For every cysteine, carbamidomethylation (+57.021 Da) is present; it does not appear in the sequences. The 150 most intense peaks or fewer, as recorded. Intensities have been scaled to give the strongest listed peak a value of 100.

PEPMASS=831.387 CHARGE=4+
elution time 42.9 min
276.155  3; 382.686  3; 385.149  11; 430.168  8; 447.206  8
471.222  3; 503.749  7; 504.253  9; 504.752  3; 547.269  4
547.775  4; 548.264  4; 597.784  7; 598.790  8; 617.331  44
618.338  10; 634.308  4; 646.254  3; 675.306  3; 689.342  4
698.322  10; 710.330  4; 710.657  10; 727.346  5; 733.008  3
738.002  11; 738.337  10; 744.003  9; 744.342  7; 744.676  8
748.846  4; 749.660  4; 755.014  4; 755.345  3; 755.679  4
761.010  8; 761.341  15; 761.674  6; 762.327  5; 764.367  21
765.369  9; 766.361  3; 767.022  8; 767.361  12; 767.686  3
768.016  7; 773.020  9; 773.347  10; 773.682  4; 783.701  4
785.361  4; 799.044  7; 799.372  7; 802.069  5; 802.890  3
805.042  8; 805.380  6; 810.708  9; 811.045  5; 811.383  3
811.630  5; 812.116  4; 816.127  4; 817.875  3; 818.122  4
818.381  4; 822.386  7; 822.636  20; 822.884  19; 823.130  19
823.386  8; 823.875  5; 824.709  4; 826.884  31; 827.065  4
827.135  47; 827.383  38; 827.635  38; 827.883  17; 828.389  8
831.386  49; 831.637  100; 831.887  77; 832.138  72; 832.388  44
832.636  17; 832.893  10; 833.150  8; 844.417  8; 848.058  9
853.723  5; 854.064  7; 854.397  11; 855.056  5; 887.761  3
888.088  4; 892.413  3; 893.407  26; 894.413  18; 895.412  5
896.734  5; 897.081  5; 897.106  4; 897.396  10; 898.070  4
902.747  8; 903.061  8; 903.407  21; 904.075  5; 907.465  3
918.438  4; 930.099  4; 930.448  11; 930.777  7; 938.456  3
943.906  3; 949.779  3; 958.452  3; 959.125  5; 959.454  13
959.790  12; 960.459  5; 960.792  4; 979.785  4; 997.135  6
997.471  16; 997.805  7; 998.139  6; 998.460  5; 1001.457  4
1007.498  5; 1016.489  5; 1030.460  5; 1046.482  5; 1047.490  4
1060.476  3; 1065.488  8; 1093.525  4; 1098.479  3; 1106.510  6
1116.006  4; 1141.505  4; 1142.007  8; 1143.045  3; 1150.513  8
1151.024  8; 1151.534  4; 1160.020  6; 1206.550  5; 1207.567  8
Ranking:
- EGFNSEEASEVIHKEIEEATSLEM[+15.9949]PMLEK (90%)
Formula: C141H224N34O54S2
Calculated monoisotopic mass: 3321.5269 Da
Intensity explained: 57%
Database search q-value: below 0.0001
Measured neutral mass: 3321.519 Da
Order taken from the database: E1-F3, E6-A19, P25-L27, E28-K29
Marked peaks:
ion	m/z
y2	276.155
y5	617.331
y6	764.367
y6++	382.686
y7	893.407
y7++	447.206
y8++	503.749
y9	1093.525
y9++	547.269
y10++	597.784
y24+++	930.099
y25+++	959.125
y26+++	997.135
b19+++	710.330
b20+++	744.003
b21+++	773.020
b22+++	810.708
b23+++	853.723
b24+++	902.747
y16-H2O++	938.456
y17-NH3++	1007.498
b4-H2O	430.168
b6-H2O	646.254
b20-H2O++	1106.510
b21-NH3++	1150.513
b22-H2O++	1206.550
prec-H2O++++	826.884
prec-NH3++++	827.135
prec++++	831.386
internal PMLE	471.222
y8++ M+1	504.253
y8++ M+2	504.752
y9++ M+1	547.775
y5 M+1	618.338
b20+++ M+1	744.342
b20+++ M+2	744.676
y6 M+1	765.369
b22+++ M+1	811.045
b22+++ M+2	811.383
prec-NH3++++ M+1	827.383
prec-NH3++++ M+2	827.635
prec-NH3++++ M+3	827.883
prec++++ M+1	831.637
prec++++ M+2	831.887
prec++++ M+3	832.138
b23+++ M+1	854.064
b23+++ M+2	854.397
y7 M+1	894.413
y7 M+2	895.412
y25+++ M+1	959.454
y25+++ M+2	959.790
y26+++ M+1	997.471
y26+++ M+2	997.805
y26+++ M+3	998.139
b21-NH3++ M+1	1151.024
b21-NH3++ M+2	1151.534

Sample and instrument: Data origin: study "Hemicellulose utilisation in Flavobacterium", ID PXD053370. Organism of origin: Flavobacterium sp. F52. Sample conditions: strain: DSM2064 (UW101); material: whole cells; medium: minimal A medium with glucose. Digestion was done with trypsin. Instrument of acquisition: Orbitrap Fusion.